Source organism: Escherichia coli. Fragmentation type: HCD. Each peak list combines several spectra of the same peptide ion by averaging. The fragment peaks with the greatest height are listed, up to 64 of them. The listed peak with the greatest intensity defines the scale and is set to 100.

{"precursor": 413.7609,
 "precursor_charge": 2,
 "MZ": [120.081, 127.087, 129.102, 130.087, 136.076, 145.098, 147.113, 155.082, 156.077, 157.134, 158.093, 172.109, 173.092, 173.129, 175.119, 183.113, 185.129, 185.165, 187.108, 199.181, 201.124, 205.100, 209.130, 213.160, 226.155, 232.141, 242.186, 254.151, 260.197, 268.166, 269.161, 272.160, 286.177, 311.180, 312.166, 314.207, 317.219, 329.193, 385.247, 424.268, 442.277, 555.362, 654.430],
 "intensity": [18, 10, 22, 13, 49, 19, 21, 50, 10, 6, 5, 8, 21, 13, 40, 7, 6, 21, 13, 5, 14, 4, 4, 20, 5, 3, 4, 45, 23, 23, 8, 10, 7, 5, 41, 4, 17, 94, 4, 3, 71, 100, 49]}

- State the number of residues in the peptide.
  Residue count: 8.

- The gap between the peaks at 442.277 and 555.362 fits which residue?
  Observed 113.085, residue mass 113.084, matched to leucine or isoleucine (L/I).

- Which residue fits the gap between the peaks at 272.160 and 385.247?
  Difference 113.087, in line with leucine or isoleucine (L/I) (residue mass 113.084).

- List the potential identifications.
  ATVLIPGR
Certainty: high

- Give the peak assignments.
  {"y1": 175.119, "y2": 232.141, "y3": 329.193, "y4": 442.277, "y5": 555.362, "y6": 654.430, "b2": 173.092, "b3": 272.160, "b4": 385.247, "y1-NH3": 158.093, "y3-H2O": 311.180, "y3-NH3": 312.166, "y4-H2O": 424.268, "b2-H2O": 155.082, "b3-H2O": 254.151, "a2": 145.098, "int. TV-CO": 173.129, "int. TV-H2O": 183.113, "int. VL-CO": 185.165, "int. TV": 201.124, "int. VL": 213.160, "int. IPG": 268.166, "int. TVL": 314.207}

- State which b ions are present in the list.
  b2, b3 and b4.